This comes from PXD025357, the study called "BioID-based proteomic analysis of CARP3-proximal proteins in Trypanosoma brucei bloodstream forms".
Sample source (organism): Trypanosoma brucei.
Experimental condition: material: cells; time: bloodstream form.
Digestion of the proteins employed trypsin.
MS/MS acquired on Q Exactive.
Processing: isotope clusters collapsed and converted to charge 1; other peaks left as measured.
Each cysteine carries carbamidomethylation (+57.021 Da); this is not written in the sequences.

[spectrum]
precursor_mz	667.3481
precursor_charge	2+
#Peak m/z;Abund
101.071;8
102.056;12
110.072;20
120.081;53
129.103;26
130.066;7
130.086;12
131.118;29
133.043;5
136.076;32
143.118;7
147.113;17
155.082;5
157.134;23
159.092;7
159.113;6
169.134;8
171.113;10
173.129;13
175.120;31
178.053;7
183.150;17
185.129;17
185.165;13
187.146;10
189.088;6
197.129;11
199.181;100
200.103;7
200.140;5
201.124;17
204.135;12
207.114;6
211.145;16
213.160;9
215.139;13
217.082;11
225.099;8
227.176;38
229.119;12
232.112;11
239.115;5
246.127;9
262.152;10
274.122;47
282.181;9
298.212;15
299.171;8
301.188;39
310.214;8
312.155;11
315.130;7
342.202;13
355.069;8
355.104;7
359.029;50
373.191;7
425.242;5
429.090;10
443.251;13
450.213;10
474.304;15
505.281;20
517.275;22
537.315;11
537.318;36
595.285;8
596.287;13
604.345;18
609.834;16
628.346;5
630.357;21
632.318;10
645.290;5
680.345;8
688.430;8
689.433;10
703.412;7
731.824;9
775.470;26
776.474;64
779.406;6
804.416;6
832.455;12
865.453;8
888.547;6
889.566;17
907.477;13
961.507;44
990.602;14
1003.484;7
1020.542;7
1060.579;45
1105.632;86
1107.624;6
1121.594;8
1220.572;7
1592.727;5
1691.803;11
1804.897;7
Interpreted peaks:
147.113 y1
204.135 y2
505.281 y5
604.345 y6
703.412 y7
832.455 y8
961.507 y9
1060.579 y10
274.122 b2
373.191 b3
129.103 y1-H2O
130.086 y1-NH3
246.127 a2
102.056 imm. E
133.043 imm. C(cam)
Possible sequences:
1. LCVEEVVGMLGK - almost certain
PTMs: only the fixed ones | Chemical formula: C57H100N14O18S2 | Calculated mass: 1332.6781 Da | Precursor mass error: +2.6 ppm | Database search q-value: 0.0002 | Protein: AMP-dependent synthetase/ligase domain-containing protein (Tb06.4M18.120, Q584V5) | Protein's organism: Trypanosoma brucei | Neutral mass: 1332.682 Da | Residues the ladder does not order: L1-C2, G8-L10